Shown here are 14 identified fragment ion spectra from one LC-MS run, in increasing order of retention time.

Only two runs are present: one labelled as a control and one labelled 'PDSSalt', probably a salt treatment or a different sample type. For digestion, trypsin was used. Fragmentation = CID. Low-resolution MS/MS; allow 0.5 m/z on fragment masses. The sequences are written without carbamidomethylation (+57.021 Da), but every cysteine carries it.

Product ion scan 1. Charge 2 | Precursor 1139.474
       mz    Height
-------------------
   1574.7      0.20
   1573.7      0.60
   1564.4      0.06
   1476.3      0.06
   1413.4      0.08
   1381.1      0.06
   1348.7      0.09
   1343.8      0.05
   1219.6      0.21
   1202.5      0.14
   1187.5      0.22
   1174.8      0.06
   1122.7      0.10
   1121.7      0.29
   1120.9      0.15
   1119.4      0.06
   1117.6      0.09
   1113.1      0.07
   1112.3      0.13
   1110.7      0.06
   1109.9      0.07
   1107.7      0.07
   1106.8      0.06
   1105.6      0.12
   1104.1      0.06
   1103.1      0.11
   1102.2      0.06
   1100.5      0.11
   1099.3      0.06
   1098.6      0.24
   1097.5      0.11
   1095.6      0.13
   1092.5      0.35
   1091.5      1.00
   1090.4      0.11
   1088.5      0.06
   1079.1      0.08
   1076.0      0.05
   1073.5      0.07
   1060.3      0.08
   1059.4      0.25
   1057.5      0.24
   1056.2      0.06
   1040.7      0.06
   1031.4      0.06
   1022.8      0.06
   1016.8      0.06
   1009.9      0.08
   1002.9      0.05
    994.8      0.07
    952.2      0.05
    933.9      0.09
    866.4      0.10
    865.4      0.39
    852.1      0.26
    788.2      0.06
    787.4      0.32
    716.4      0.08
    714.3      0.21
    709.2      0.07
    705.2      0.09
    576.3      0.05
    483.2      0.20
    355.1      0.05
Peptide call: [Gln->pyro-Glu]-QDGEYEPQEQPEPDTDYVR
Match probability: 99%
Explained intensity: 53% | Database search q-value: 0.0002
Labelled peaks: 865.4 y7+; 1091.5 y9+ +PE; 1219.6 y10+ +Q; 1348.7 y11+ +E; 1573.7 y13+ +PQ; 787.4 y13++; 852.1 y14++ +E; 933.9 y15++ +Y; 576.3 b5+; 705.2 b6+ +E; 1059.4 b9+ +PQE; 1187.5 b10+ +Q; 1413.4 b12+ +PE; 1073.5 y9-H2O+; 1202.5 y10-NH3+; 1031.4 a9+; 866.4 y7+ 13C; 1060.3 b9+ 13C; 1092.5 y9+ 13C; 1574.7 y13+ 13C

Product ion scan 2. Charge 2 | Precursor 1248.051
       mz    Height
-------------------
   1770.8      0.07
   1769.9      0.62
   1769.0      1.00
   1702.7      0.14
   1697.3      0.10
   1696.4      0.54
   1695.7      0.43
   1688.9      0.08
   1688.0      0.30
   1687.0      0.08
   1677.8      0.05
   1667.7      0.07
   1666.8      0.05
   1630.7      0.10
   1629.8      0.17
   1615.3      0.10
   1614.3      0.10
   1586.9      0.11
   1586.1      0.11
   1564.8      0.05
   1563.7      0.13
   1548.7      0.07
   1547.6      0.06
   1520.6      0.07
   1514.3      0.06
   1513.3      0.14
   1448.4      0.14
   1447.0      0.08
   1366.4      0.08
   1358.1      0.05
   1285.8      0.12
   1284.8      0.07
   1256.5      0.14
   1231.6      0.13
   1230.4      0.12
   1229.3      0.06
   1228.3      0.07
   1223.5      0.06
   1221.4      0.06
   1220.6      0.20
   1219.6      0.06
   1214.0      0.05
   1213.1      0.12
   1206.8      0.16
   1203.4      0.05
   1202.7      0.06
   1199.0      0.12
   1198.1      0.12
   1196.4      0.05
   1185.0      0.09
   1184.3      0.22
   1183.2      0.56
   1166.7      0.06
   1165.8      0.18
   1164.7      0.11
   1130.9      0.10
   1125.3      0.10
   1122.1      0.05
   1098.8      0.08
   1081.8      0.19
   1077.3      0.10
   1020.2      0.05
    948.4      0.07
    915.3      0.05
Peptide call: DIANYNQLDNQEEAQEETGWK
Match probability: 90%
Explained intensity: 5% | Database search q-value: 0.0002
Labelled peaks: 948.4 y8+; 1077.3 y9+ +E; 1563.7 y13+; 1547.6 b13+; 915.3 b8-NH3+; 1564.8 y13+ 13C

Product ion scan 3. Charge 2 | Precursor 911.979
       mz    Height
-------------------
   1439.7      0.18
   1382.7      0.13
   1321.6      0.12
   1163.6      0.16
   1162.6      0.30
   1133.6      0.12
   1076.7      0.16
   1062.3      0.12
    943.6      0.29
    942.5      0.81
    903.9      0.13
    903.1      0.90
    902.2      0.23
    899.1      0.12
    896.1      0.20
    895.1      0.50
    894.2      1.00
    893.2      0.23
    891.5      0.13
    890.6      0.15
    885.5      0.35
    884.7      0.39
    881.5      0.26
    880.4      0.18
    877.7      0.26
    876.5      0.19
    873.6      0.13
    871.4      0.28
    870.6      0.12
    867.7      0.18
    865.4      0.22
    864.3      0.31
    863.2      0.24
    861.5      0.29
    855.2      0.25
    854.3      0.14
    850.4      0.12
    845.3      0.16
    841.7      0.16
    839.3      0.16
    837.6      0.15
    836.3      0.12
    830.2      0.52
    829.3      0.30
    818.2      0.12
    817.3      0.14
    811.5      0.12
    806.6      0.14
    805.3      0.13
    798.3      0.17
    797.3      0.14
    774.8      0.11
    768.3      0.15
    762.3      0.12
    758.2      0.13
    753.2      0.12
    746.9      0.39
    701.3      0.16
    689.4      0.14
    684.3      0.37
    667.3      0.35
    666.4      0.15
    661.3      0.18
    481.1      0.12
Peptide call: QVGVGGYGYPAMVALNVK
Match probability: 90%
Explained intensity: 24% | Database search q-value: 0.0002
Labelled peaks: 845.3 y8+; 942.5 y9+ +P; 1162.6 y11+ +GY; 1382.7 y13+ +GY; 1439.7 y14+ +G; 661.3 b7+; 881.5 b9+ +GY; 481.1 b6-NH3+; 701.3 b8-NH3+; 903.1 precursor-H2O++; 943.6 y9+ 13C; 1163.6 y11+ 13C

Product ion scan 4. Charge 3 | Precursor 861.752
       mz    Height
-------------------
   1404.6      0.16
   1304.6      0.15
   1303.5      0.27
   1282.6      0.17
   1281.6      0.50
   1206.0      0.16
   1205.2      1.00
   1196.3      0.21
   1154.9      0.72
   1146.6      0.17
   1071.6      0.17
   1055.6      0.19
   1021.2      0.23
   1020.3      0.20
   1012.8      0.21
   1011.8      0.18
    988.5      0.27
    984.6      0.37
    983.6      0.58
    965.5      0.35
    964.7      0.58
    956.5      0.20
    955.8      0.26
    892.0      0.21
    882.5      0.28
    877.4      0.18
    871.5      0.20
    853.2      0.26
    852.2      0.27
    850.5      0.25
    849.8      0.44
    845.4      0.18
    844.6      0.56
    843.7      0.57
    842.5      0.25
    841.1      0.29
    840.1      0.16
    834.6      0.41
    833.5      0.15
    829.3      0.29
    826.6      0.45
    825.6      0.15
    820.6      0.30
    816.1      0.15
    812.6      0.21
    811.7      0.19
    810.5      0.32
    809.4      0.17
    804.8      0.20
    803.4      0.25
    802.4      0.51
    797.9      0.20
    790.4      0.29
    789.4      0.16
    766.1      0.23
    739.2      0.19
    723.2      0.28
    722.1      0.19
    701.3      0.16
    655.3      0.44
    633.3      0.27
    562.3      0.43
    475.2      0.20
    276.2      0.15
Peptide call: VAEELIFGESEVTSGASSDLSQATR
Match probability: 99%
Explained intensity: 36% | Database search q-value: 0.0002
Labelled peaks: 276.2 y2+ +TR; 475.2 y4+ +QA; 562.3 y5+ +S; 790.4 y7+ +DL; 877.4 y8+ +S; 655.3 b6+; 802.4 b7+ +F; 988.5 b9+ +GE; 1303.5 b12+ +SEV; 1404.6 b13+ +T; 810.5 b16++ +SGA; 1154.9 b23++; 1205.2 b24++ +T; 789.4 y16-H2O++; 882.5 y18-H2O++; 766.1 b15-H2O++; 964.7 y19++ or y9+; 803.4 b7+ 13C; 1304.6 b12+ 13C

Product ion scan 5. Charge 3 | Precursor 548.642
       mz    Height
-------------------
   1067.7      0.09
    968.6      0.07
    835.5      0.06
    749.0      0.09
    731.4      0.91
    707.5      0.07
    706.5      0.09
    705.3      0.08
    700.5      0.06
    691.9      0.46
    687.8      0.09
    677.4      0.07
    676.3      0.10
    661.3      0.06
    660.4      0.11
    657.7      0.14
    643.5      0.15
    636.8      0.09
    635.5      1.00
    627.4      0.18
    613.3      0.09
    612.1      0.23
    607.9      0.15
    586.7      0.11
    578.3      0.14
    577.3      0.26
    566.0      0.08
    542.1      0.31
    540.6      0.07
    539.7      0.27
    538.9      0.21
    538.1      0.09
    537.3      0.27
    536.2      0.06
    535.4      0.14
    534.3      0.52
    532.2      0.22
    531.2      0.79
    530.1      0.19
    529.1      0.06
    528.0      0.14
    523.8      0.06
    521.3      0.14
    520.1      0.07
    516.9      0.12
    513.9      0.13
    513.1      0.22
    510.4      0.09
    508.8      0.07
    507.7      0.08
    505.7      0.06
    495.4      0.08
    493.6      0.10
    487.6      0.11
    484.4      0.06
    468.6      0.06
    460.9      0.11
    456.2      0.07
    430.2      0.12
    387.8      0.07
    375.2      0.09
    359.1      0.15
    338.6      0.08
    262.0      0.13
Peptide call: ATVQIVDLQVFASPR
Match probability: 90%
Explained intensity: 23% | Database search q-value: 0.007
Labelled peaks: 359.1 y3+ +SPR; 430.2 y4+ +A; 577.3 y5+ +F; 676.3 y6+ +V; 338.6 y6++; 516.9 y9++ +DLQ; 513.1 b5+; 612.1 b6+ +V; 968.6 b9+ +DLQ; 1067.7 b10+ +V; 534.3 b10++; 607.9 b11++ +F; 643.5 b12++ +A; 507.7 y9-H2O++; 613.3 b6+ 13C

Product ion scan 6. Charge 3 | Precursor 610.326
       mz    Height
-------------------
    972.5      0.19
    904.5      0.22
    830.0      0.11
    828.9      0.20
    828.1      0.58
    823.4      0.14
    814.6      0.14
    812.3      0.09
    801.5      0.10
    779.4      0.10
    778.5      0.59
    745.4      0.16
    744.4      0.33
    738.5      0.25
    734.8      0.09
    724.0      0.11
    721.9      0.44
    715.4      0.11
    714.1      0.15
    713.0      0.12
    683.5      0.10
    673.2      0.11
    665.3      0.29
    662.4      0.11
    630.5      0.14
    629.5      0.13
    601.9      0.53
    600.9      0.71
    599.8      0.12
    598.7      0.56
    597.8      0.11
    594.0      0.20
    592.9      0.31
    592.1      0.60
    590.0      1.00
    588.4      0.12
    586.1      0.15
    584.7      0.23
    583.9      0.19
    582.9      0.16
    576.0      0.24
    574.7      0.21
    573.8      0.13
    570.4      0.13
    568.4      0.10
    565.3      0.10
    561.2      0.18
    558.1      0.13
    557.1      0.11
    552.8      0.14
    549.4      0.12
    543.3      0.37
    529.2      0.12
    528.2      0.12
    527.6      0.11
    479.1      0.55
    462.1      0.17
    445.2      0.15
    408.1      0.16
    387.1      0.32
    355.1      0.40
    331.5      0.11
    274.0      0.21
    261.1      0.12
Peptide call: LNQATSVEEIDELIVR
Match probability: 90%
Explained intensity: 31% | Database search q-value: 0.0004
Labelled peaks: 274.0 y2+ +VR; 387.1 y3+ +I; 629.5 y5+ +EL; 744.4 y6+ +D; 801.5 y14++; 528.2 b5+; 972.5 b9+; 543.3 b10++ +I; 600.9 b11++ +D; 665.3 b12++ +E; 721.9 b13++ +L; 778.5 b14++ +I; 828.1 b15++ +V; 745.4 y6+ 13C

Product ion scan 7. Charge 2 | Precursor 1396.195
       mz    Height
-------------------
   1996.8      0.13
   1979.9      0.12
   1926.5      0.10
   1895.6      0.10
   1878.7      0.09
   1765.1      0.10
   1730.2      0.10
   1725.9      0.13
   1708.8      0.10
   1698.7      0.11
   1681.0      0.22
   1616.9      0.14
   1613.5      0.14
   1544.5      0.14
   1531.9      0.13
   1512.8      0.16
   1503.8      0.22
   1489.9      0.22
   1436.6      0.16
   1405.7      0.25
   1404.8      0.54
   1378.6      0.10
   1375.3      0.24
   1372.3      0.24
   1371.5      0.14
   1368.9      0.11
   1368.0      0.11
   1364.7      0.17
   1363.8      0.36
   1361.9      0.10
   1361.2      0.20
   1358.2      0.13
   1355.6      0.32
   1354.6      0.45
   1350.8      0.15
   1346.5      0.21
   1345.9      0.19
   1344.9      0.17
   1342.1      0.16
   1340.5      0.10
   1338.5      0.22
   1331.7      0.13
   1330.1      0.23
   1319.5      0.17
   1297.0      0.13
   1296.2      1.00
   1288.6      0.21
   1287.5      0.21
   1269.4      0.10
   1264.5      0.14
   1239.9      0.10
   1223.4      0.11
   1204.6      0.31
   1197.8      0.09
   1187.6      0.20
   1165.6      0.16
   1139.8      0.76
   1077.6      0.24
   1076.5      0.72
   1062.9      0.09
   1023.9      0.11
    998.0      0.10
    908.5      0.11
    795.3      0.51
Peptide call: SLPTDPTTTNM[Oxidation]LVAEQPAIFTGSEVR
Match probability: 90%
Explained intensity: 41% | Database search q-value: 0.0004
Labelled peaks: 795.3 y7+; 908.5 y8+ +I; 1076.5 y10+ +PA; 1204.6 y11+ +Q; 1404.8 y13+ +AE; 1503.8 y14+ +V; 1616.9 y15+ +L; 1139.8 y21++; 1296.2 y24++ +PTD; 1996.8 b19+; 1187.6 y11-NH3+; 1698.7 b16-NH3+; 1979.9 b19-NH3+; 1077.6 y10+ 13C; 1405.7 y13+ 13C

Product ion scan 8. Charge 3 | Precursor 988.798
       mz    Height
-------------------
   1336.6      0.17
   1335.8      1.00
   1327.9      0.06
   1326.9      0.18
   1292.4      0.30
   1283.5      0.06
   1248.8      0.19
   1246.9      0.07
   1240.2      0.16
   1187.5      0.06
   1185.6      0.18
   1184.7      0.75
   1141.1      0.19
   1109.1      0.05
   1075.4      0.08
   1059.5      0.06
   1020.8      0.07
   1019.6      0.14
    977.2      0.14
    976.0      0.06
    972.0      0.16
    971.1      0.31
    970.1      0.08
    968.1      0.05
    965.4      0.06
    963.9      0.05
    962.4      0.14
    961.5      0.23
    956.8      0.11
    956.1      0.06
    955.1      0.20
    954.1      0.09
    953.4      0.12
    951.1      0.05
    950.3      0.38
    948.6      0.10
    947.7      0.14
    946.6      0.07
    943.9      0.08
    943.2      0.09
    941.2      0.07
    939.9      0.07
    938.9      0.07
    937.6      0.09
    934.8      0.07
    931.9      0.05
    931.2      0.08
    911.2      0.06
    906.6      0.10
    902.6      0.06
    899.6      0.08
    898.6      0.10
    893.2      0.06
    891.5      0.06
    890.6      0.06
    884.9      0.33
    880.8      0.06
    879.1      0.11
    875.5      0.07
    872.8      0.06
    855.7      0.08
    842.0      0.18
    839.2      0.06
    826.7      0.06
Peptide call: FFSSQSNEELISLDEYVESMKPEQK
Match probability: 90%
Explained intensity: 36% | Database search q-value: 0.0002
Labelled peaks: 1075.4 y9+; 842.0 y14++; 898.6 y15++ +I; 955.1 y16++ +L; 1019.6 y17++ +E; 1141.1 y19++ +NE; 1184.7 y20++ +S; 1248.8 y21++ +Q; 1292.4 y22++ +S; 1335.8 y23++ +S

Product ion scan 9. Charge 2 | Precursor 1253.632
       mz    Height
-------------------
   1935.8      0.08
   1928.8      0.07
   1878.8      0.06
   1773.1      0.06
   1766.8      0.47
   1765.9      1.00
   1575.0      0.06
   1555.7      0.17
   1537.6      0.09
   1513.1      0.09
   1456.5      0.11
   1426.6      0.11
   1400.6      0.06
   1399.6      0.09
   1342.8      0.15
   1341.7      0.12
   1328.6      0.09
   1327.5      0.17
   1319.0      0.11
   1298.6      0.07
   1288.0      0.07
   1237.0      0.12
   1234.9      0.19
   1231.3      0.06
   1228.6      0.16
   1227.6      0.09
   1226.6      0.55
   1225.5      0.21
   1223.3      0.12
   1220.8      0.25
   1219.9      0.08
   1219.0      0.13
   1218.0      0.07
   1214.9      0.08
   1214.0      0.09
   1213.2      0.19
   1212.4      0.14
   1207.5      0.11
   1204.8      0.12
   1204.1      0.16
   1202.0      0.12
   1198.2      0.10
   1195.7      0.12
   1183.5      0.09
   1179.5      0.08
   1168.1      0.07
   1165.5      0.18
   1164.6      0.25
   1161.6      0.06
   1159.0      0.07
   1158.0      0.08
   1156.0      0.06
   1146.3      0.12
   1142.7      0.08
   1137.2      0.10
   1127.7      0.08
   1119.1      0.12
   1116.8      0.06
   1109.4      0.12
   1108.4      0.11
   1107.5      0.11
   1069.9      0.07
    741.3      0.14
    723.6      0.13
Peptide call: ALGSELGLPIEVYGPEATMTGICK
Match probability: 90%
Explained intensity: 40% | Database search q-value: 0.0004
Labelled peaks: 1107.5 y10+; 1164.6 y11+ +G; 1327.5 y12+ +Y; 1426.6 y13+ +V; 1555.7 y14+ +E; 1765.9 y16+ +PI; 1878.8 y17+ +L; 1935.8 y18+ +G; 741.3 b8+; 1179.5 b12+; 1342.8 b13+ +Y; 1399.6 b14+ +G; 1928.8 b19+; 1537.6 y14-H2O+; 723.6 b8-H2O+; 1165.5 y11+ 13C; 1328.6 y12+ 13C; 1400.6 b14+ 13C; 1766.8 y16+ 13C

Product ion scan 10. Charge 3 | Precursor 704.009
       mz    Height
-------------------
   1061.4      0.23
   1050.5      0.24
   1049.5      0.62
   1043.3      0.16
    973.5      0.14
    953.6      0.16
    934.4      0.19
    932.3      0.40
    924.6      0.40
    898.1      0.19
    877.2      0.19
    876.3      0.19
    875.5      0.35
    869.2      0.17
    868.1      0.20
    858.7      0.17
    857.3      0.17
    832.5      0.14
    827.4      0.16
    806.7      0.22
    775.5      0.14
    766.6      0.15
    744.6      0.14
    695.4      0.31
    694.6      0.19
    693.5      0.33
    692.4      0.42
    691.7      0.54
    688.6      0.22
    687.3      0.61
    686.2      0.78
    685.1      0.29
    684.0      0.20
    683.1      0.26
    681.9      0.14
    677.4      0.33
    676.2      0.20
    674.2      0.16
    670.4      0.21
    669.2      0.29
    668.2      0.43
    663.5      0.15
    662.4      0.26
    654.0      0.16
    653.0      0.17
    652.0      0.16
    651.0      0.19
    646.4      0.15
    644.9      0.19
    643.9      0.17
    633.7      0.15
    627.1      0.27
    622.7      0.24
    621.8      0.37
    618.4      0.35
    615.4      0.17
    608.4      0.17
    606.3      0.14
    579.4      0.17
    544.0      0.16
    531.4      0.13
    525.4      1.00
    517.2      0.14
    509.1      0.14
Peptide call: AATADSTQEWPFLMEALTK
Match probability: 90%
Explained intensity: 26% | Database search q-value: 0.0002
Labelled peaks: 692.4 y6+; 1049.5 y9+ +PFL; 525.4 y9++; 683.1 y11++ +EW; 517.2 b6+; 1061.4 b10+; 531.4 b10++; 775.5 b14++; 932.3 b17++ +EAL; 618.4 y10++ or b7+; 875.5 b16++ or b9+; 1050.5 y9+ 13C

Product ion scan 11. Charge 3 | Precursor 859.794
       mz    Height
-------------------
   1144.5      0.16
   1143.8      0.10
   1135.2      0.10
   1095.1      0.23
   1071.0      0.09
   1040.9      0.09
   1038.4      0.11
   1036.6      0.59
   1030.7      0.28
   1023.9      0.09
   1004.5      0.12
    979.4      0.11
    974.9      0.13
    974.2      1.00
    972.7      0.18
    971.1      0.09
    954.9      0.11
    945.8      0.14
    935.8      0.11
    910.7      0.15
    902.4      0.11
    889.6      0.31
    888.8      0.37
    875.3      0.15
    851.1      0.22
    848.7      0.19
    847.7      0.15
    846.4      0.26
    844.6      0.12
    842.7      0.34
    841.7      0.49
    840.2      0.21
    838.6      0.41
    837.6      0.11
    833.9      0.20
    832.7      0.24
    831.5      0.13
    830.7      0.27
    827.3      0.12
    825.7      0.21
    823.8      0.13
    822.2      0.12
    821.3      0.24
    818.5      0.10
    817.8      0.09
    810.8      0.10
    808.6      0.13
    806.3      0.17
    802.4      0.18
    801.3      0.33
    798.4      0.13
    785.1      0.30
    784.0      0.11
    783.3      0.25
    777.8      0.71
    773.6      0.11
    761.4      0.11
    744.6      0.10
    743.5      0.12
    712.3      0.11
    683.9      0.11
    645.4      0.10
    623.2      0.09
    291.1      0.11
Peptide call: GTVMELGITPIVTSGM[Oxidation]VMQLLVGSK
Match probability: 90%
Explained intensity: 23% | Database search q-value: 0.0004
Labelled peaks: 291.1 y3+ +GSK; 683.9 y13++; 838.6 y16++ +PIV; 888.8 y17++ +T; 945.8 y18++ +I; 974.2 y19++ +G; 1030.7 y20++ +L; 801.3 b8+; 902.4 b9+ +T

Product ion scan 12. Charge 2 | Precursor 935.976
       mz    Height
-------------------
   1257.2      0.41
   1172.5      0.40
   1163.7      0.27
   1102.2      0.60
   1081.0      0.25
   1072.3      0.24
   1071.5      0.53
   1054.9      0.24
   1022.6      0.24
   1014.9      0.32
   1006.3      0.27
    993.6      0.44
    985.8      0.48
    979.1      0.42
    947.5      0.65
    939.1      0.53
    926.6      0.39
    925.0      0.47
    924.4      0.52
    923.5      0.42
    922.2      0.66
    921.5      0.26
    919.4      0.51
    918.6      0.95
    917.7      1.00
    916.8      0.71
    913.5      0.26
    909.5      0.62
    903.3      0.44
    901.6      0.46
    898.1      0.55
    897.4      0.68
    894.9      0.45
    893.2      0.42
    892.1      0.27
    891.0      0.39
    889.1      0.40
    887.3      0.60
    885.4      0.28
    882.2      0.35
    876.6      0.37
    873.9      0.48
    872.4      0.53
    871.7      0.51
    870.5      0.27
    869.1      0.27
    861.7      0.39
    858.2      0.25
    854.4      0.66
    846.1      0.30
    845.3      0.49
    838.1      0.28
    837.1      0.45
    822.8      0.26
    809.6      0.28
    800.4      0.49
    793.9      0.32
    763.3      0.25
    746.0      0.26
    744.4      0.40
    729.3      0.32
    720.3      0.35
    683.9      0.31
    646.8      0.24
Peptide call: DLLDILMDAAADPAAEVK
Match probability: 90%
Explained intensity: 5% | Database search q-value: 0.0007
Labelled peaks: 729.3 y7+; 800.4 y8+ +A; 1071.5 b10+

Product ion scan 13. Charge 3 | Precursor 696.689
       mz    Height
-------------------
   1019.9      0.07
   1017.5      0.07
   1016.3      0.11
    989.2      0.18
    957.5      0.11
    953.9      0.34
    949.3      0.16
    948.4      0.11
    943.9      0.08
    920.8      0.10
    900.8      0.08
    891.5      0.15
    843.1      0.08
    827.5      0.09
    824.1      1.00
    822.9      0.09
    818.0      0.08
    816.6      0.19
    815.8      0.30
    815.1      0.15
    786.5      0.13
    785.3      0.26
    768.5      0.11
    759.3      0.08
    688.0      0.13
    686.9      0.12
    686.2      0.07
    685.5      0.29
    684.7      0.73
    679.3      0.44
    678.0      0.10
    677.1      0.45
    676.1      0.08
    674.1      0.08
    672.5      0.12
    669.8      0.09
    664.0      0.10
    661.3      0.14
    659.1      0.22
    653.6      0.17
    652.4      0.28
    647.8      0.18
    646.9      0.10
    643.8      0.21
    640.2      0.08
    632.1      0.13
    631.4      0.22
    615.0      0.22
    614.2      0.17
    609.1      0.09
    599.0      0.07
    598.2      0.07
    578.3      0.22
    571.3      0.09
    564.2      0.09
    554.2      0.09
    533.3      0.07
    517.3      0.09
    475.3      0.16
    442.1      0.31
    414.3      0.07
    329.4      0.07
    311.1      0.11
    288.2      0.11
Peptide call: [Acetyl]-ATNIEDVPSVELM[Oxidation]TELLR
Match probability: 90%
Explained intensity: 30% | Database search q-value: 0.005
Labelled peaks: 288.2 y2+ +LR; 631.4 y5+ +TEL; 891.5 y7+ +LM[Oxidation]; 652.4 y11++; 759.3 y13++ +DV; 824.1 y14++ +E; 442.1 b4+; 571.3 b5+ +E; 686.2 b6+ +D; 785.3 b7+ +V; 900.8 b16++; 957.5 b17++ +L; 311.1 b3-H2O+; 554.2 b5-NH3+; 414.3 a4+; 786.5 b7+ 13C

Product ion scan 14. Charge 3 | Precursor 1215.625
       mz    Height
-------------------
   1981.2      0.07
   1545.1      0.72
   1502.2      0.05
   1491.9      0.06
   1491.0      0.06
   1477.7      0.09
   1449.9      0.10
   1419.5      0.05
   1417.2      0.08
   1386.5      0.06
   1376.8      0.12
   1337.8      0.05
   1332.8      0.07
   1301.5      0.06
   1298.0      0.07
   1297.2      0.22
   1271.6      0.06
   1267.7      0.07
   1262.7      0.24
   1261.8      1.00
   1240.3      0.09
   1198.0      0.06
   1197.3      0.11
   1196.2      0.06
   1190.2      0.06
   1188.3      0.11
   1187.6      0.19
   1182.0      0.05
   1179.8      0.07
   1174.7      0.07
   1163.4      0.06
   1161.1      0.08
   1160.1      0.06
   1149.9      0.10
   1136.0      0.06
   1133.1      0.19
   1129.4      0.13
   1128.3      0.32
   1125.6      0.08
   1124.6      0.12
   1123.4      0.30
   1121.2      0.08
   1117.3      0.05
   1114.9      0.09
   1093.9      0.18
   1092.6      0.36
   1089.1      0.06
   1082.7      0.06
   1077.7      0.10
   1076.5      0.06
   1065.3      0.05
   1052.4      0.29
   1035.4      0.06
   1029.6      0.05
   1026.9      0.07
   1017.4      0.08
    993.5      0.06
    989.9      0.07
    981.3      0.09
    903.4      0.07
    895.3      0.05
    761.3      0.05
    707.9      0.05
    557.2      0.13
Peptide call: [Acetyl]-AEENAPVEVAAPVAAPTPVLGEPMDLMTALQLVMK
Match probability: 90%
Explained intensity: 52% | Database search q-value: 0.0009
Labelled peaks: 903.4 y8+; 895.3 y16++; 993.5 y18++ +PV; 1092.6 y20++ +PT; 1128.3 y21++ +A; 1163.4 y22++ +A; 1261.8 y24++ +PV; 1332.8 y26++ +AA; 1545.1 y30++; 557.2 b5+; 981.3 b9+; 1052.4 b10+ +A; 1123.4 b11+ +A; 1077.7 b22++; 1017.4 y9-NH3+; 1301.5 b13-H2O+; 1297.2 y25++ or b26-H2O++; 1124.6 b11+ 13C